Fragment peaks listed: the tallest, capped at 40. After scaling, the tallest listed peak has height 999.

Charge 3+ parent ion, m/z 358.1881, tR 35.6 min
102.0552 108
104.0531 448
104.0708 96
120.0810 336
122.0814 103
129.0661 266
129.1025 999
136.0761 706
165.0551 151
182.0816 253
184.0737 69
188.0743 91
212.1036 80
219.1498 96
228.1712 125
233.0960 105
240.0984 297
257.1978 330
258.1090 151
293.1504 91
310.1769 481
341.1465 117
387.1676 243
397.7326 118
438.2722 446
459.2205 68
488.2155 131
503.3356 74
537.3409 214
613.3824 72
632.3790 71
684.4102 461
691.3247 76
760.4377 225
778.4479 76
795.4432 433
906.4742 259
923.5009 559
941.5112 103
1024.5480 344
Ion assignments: 182.0816 = y1; 310.1769 = y2; 438.2722 = y3; 537.3409 = y4; 684.4102 = y5; 941.5112 = y7; 293.1504 = y2-NH3; 795.4432 = y6-NH3; 923.5009 = y7-H2O; 233.0960 = a2; 228.1712 = int(VK); 240.0984 = int(EQ-H2O); 257.1978 = int(KK); 258.1090 = int(EQ); 503.3356 = int(FVKK); 102.0552 = immonium E; 104.0531 = immonium M; 120.0810 = immonium F; 136.0761 = immonium Y
What it could be:
- MEQFVKKY (confidence 99%)
Modifications: none
Backbone bonds with an ion: 6 of 7
Source protein: Testin (TES, Q9UGI8)
Neutral mass: 1071.542 Da
Order taken from the database: E2-Q3

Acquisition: Source species: Homo sapiens. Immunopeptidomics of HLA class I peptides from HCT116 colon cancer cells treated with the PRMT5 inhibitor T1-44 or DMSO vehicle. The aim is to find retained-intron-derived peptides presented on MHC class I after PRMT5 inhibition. Recorded for this sample: strain: HCT116; material: colon cancer cells. Was there a digestion step? No, the peptides were measured without protease treatment. Measurements were performed with Orbitrap Fusion Lumos as the instrument.